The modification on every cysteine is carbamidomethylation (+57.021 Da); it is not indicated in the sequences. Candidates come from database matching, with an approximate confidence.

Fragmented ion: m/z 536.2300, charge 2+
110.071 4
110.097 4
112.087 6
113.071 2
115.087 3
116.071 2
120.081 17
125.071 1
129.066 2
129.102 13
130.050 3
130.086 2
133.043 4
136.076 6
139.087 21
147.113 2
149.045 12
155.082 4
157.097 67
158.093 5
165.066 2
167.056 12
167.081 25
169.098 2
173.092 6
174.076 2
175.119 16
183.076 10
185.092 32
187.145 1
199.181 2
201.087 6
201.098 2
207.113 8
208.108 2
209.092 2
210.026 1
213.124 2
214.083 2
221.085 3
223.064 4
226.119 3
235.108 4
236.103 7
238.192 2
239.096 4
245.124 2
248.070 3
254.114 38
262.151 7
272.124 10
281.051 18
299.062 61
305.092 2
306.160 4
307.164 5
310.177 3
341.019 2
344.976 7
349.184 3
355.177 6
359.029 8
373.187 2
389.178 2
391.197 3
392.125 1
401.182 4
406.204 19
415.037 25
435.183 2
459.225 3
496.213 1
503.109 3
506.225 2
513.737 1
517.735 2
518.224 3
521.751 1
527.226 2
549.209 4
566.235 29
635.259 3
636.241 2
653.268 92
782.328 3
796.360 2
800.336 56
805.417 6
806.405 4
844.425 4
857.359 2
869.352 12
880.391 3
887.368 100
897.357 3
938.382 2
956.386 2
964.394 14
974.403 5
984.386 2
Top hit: [Delta:H(2)C(2)]-ASSFSCGSSR
Estimated probability: 0.90
Modifications: an acetaldehyde adduct on the N-terminus | Monoisotopic mass: 1070.4451 Da | Error: +0.3 ppm | Explained intensity: 62% | Bonds covered: 9 of 9 | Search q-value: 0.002 | Observed mass: 1070.445 Da
Explained peaks: imm. R-NH3 (112.087); imm. F (120.081); imm. C(cam) (133.043); a2 (157.097); y1-NH3 (158.093); b2-H2O (167.081); y1 (175.119); b2 (185.092); int. SF-CO (207.113); int. SF (235.108); y2-NH3 (245.124); int. SC (248.070); b3-H2O (254.114); y2 (262.151); b3 (272.124); int. SCG (305.092); y3 (349.184); y4-NH3 (389.178); int. SCGS (392.125); b4-H2O (401.182); y4 (406.204); y8-H2O++ (435.183); b5 (506.225); precursor-H2O++ (527.226); y5-NH3 (549.209); y5 (566.235); y6-H2O (635.259); y6-NH3 (636.241); y6 (653.268); y7-H2O (782.328); y7 (800.336); y8-H2O (869.352); y8 (887.368); y9-H2O (956.386); y9 (974.403)

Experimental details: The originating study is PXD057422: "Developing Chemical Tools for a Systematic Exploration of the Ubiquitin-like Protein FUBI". Material from Homo sapiens was analysed. Recorded for this sample: strain: HEK293T; material: cell lysate pulldown; extract: neutravidin affinity pulldown. enzyme=trypsin. For these measurements the instrument was Orbitrap Exploris 480. Where isotope peaks gave a fragment's charge, it was converted to its singly charged m/z.